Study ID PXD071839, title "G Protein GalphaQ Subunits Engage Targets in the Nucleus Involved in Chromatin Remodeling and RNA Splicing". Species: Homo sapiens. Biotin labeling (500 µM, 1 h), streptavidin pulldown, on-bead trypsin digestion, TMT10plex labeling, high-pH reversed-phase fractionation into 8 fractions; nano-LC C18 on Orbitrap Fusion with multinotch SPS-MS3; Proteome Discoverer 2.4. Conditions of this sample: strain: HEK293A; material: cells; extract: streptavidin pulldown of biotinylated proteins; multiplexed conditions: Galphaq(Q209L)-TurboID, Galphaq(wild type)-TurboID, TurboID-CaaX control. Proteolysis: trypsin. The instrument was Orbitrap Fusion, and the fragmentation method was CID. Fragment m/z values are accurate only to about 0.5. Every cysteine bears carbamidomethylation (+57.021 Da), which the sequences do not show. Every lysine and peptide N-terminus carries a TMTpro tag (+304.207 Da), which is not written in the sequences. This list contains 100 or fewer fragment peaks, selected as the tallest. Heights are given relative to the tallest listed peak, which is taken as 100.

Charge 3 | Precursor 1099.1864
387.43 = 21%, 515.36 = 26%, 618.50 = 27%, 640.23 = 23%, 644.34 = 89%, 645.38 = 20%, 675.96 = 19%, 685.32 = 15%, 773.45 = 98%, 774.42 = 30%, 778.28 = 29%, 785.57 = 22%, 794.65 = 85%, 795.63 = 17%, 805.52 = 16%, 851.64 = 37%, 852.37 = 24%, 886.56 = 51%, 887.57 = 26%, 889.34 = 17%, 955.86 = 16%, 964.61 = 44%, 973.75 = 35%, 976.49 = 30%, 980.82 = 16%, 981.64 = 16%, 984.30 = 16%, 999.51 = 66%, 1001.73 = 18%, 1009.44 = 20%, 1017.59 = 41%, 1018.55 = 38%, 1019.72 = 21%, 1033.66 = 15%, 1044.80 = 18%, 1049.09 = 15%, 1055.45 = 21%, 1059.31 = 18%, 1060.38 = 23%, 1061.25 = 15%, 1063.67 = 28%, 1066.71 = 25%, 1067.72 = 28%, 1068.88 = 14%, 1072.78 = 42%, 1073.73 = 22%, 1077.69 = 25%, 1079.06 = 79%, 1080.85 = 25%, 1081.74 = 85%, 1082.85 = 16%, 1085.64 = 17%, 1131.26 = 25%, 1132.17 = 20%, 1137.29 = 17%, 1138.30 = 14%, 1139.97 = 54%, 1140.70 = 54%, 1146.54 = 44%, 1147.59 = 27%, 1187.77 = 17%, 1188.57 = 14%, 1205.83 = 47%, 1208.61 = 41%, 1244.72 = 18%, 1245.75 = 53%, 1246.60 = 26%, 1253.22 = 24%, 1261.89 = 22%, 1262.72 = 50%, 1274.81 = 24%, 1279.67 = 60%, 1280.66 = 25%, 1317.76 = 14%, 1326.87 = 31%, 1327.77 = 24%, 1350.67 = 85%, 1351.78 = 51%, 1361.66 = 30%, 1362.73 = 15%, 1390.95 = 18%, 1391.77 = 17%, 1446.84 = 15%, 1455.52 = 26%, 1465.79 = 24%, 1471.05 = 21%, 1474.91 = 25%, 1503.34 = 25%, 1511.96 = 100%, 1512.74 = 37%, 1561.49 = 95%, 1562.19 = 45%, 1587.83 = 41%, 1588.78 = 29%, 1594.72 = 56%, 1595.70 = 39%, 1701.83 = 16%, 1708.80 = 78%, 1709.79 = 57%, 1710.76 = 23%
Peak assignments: 387.43 = y3 or y6++; 515.36 = y4; 618.50 = b3; 644.34 = y5; 645.38 = y5 iso1; 773.45 = y6; 774.42 = y6 iso1; 785.57 = y13-H2O++; 794.65 = y13++; 851.64 = y14++; 886.56 = y7; 887.57 = y7 iso1; 964.61 = b6; 973.75 = y16++; 1017.59 = y8; 1044.80 = y18++; 1066.71 = b17-H2O++; 1131.26 = b18-H2O++; 1139.97 = b18++; 1146.54 = y9; 1147.59 = y9 iso1; 1205.83 = b19++; 1208.61 = b8; 1253.22 = b20-H2O++; 1274.81 = y10; 1279.67 = b9; 1280.66 = b9 iso1; 1317.76 = b21-H2O++; 1326.87 = b21++; 1350.67 = b10; 1351.78 = b10 iso1; 1361.66 = y11; 1362.73 = y11 iso1; 1465.79 = b11; 1511.96 = b24++; 1561.49 = b25++; 1587.83 = y13; 1588.78 = y13 iso1; 1594.72 = b12; 1595.70 = b12 iso1; 1701.83 = y14; 1708.80 = b13; 1709.79 = b13 iso1
Best hit: SLLCGEDEAADENPESQEMLEEQLVR (high)
Calculated monoisotopic mass: 3294.5193 Da | Precursor mass error: +5.5 ppm | Matched intensity: 55% | Backbone bonds with an ion: 18 of 25 | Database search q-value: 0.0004 | Protein match: Exportin-5 (XPO5, Q9HAV4) | Protein positions: 938-963 | Precursor neutral mass: 3294.537 Da